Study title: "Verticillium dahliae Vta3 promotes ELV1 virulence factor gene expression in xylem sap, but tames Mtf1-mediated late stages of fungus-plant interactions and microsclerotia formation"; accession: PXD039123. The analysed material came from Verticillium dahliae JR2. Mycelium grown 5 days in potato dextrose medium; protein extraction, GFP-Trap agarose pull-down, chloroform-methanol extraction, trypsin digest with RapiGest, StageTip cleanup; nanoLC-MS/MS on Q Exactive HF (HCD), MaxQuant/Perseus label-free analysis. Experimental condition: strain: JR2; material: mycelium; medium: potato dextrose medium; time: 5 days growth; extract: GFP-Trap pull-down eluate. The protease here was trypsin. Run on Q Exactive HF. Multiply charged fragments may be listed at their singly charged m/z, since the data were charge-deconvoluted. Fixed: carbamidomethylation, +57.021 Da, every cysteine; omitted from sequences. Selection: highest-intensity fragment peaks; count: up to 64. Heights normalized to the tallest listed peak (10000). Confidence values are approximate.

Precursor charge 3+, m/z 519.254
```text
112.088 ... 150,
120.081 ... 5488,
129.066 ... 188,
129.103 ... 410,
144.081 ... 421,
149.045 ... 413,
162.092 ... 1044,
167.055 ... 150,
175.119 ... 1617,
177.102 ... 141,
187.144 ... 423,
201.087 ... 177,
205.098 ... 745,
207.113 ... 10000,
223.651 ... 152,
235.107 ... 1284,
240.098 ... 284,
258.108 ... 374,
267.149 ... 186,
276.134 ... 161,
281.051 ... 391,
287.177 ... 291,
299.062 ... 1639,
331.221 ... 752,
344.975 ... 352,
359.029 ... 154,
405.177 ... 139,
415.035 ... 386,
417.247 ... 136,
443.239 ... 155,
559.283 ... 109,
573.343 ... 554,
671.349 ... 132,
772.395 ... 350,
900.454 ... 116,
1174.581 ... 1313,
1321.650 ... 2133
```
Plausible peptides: {"SFFGAEQTDIERR": "almost certain"}
Formula: C67H102N20O23
Share of listed intensity explained: 81%
Source protein: Aldo-keto reductase ausK (BJF96_g7746, A0A2J8ES32)
Protein's organism: Verticillium dahliae
Measured neutral mass: 1554.740 Da
Peaks accounted for: 112.09 Imm-R-NH3, 120.08 Imm-F, 129.07 int. GA, 175.12 y(1), 177.10 int. FG-CO, 201.09 int. AE, 205.10 int. FG, 207.11 a(2), 235.11 b(2), 240.10 int. EQ-H2O, 258.11 int. EQ, 276.13 int. FGA, 287.18 y(4)^2, 331.22 y(2), 405.18 int. FGAE, 443.24 y(3)-NH3, 559.28 y(9)^2, 573.34 y(4), 671.35 y(5)-NH3, 772.40 y(6)-NH3, 900.45 y(7)-NH3, 1174.58 y(10), 1321.65 y(11)